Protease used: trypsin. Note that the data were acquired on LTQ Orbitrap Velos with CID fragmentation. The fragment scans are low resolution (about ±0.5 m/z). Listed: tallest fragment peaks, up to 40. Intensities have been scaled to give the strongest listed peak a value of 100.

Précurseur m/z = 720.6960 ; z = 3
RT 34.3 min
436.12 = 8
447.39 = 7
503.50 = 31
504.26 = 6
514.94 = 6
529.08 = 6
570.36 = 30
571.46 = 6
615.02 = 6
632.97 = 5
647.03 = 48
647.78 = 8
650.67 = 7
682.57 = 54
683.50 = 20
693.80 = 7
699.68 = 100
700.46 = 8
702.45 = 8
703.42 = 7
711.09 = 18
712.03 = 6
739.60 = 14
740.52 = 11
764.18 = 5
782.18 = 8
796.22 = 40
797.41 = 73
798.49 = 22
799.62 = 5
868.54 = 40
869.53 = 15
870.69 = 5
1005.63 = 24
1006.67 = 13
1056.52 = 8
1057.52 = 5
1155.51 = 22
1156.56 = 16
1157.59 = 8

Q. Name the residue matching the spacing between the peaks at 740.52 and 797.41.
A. The residue matching the gap of 56.89 is glycine (G), residue mass 57.02.

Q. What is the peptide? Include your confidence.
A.
1. RGM[+15.9949]TGYNPYVHAGGIPLGQR [99%]

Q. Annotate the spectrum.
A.
| m/z | ion |
|---|---|
| 447.39 | b8++ |
| 503.50 | y10++ |
| 570.36 | y5+ |
| 571.46 | y5+ M+1 |
| 647.03 | b11++ |
| 682.57 | b12++ |
| 683.50 | y6+ |
| 711.09 | b13++ |
| 739.60 | b14++ |
| 740.52 | y7+ |
| 796.22 | b15++ |
| 797.41 | y8+ |
| 798.49 | y8+ M+1 |
| 868.54 | y9+ |
| 869.53 | y9+ M+1 |
| 1005.63 | y10+ |
| 1006.67 | y10+ M+1 |
| 1056.52 | b9+ |
| 1057.52 | b9+ M+1 |
| 1155.51 | b10+ |
| 1156.56 | b10+ M+1 |

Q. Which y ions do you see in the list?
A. y5, y6, y7, y8, y9 and y10.

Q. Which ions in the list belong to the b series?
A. b8, b9, b10, b11, b12, b13, b14 and b15.

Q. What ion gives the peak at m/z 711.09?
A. The annotation at m/z 711.09 is b13++, which stands for the first 13 residues (RGMTGYNPYVHAG), charge 2+.